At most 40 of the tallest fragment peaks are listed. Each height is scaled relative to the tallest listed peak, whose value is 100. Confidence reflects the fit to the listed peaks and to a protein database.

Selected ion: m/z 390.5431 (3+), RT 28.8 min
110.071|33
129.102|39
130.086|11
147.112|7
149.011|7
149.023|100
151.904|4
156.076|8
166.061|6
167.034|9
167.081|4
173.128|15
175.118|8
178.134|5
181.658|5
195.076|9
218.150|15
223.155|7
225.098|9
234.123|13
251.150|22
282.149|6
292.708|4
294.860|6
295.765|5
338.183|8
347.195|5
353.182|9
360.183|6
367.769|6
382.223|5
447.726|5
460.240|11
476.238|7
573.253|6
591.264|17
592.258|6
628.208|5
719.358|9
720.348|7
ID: LHSIKDEEAK
P(correct): 99%
Could also be: none
Elemental formula: C50H84N14O18 | Calculated monoisotopic mass: 1168.6088 Da | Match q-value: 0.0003 | Residues the ladder does not order: L1-H2
Explained peaks:
110.071|33 (imm. H)
129.102|39 (y1-H2O)
130.086|11 (y1-NH3)
147.112|7 (y1)
149.011|7 (none)
149.023|100 (none)
151.904|4 (none)
156.076|8 (none)
166.061|6 (none)
167.034|9 (none)
167.081|4 (none)
173.128|15 (none)
175.118|8 (none)
178.134|5 (none)
181.658|5 (none)
195.076|9 (none)
218.150|15 (y2)
223.155|7 (a2)
225.098|9 (none)
234.123|13 (none)
251.150|22 (b2)
282.149|6 (none)
292.708|4 (none)
294.860|6 (none)
295.765|5 (none)
338.183|8 (b3)
347.195|5 (y3)
353.182|9 (none)
360.183|6 (y6++)
367.769|6 (none)
382.223|5 (none)
447.726|5 (none)
460.240|11 (y8++)
476.238|7 (y4)
573.253|6 (y5-H2O)
591.264|17 (y5)
592.258|6 (none)
628.208|5 (none)
719.358|9 (y6)
720.348|7 (none)

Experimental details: Species sampled: Arabidopsis thaliana. Conditions of this sample: material: leaf; extract: anti-GFP immunoprecipitate, on-bead tryptic digest. Cleaved with trypsin. Measured on LTQ Orbitrap.